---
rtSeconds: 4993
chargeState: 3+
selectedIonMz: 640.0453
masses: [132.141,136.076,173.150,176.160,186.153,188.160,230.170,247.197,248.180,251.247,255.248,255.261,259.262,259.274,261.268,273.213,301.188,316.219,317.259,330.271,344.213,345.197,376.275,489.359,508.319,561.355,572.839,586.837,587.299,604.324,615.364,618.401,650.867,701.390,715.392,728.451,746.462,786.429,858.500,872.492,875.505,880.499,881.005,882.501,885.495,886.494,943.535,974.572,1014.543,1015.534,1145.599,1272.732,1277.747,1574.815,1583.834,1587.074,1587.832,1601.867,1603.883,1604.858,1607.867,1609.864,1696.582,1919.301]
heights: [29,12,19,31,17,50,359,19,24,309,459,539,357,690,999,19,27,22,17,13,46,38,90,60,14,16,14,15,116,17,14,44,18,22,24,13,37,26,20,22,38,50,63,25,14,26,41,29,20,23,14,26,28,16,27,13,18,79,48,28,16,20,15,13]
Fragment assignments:
y1 +K[+229.1629] 376.275
y2 +L 489.359
y3 +E 618.401
y4 +Q 746.462
y5 +E 875.505
y6 +V 974.572
b1 +[+229.1629]-N 344.213
b3 +QD 587.299
b6^2 +K[+229.1629]VE 586.837
b7^2 +Q 650.867
b8^2 +E 715.392
y4-18 728.451
a1 316.219
cleaved tag 230.170
Candidate sequences:
1) [+229.1629]-NQDK[+229.1629]VEQELK[+229.1629]	fairly high
PTMs: a TMT 6/10/11-plex tag on the N-terminus, a TMT 6/10/11-plex tag on K4 and a TMT 6/10/11-plex tag on K10
Error: +0.0 ppm
Cleavages seen: 8 of 9
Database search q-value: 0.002
Stretches of unproven order: Q2-D3

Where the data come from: Sample: Mytilus galloprovincialis. Sample details: material: oocytes; multiplexed conditions: seawater control, DMSO 1.5 M, ethylene glycol 1.5 M, each cryoprotectant with flash freezing or monitored slow freezing; fraction: 3. Peptides were produced with trypsin as the protease. MS instrument: LTQ Orbitrap Elite.